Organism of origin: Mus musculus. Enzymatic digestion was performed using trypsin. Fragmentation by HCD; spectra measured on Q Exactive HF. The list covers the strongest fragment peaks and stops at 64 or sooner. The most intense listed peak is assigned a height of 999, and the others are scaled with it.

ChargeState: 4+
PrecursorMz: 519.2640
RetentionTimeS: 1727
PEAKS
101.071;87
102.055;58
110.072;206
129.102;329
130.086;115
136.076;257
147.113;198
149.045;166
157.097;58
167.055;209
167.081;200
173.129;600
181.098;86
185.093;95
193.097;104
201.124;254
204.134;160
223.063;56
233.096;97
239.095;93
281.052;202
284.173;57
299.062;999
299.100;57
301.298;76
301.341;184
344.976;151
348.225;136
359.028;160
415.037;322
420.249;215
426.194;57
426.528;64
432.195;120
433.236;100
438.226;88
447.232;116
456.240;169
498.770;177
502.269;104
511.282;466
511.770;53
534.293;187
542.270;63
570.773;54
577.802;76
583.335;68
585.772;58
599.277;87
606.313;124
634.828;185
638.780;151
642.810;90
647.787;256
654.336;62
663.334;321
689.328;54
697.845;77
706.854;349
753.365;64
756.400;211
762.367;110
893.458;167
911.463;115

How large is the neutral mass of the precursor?
Neutral mass: 2073.027 Da; formula: (m/z − 1.00728) × 4.

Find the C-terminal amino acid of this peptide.
Residue: lysine (K).

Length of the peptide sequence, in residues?
20 residues.

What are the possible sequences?
SLLGYQSGGGSAGEDHVRRK
ID confidence: high

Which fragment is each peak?
147.113: y1 +K | 348.225: y5^2 | 498.770: y8^2 +GED | 577.802: y10^2 +SA | 606.313: y11^2 +G | 634.828: y12^2 +G | 663.334: y13^2 +G | 706.854: y14^2 +S | 201.124: b2 +SL | 534.293: b5 +LGY | 129.102: y1-H2O | 130.086: y1-NH3 | 654.336: y13-H2O^2 | 697.845: y14-H2O^2 | 762.367: y15-NH3^2 | 173.129: a2 | 101.071: imm Q | 102.055: imm E | 110.072: imm H | 136.076: imm Y

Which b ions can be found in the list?
b2 and b5.

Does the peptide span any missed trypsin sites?
2 missed: after R18 and R19.